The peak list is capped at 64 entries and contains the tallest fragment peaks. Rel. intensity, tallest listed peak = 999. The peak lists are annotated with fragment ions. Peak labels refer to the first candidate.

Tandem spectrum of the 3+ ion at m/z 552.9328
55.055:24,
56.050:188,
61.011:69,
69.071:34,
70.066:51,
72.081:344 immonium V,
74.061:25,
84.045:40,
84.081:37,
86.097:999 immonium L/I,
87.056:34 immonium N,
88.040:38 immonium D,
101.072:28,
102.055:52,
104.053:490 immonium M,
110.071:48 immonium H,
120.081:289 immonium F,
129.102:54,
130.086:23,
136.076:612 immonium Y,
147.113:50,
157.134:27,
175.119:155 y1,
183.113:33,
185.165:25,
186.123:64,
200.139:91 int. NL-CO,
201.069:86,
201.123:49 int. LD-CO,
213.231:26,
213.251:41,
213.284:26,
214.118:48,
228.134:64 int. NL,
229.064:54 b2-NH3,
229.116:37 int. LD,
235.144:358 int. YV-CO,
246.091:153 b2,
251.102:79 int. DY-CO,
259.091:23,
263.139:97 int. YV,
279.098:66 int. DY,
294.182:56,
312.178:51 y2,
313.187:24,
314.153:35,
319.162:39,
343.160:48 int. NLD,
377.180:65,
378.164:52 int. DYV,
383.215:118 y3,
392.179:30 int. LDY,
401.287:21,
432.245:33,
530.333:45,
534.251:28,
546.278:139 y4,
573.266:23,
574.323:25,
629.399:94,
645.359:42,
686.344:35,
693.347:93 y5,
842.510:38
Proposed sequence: MNLDYVDIFYAHR (almost certain, 99%)
PTMs: none; Molecular formula: C76H109N19O21S; Monoisotopic mass: 1655.7766 Da; Backbone bonds with an ion: 6 of 12; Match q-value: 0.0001; Residues the ladder does not order: M1-N2, L3-I8
Another precursor seems to contribute: DKGASNILVLAAAIGDK (3+), giving 147.113 y1 | 319.162 y3 | 432.245 y4 | 573.266 b6 | 574.323 y6 | 645.359 y7 | 686.344 b7

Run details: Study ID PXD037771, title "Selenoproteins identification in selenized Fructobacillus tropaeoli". The sample was prepared from Fructobacillus tropaeoli. The sample: strain: CRL 2034; material: cell-free extract; medium: MRSf; time: 24 h growth; extract: size-exclusion chromatography selenium peak fraction, trypsin digest. The peptides come from proteins digested with trypsin. MS/MS on Q Exactive HF, fragmentation by HCD.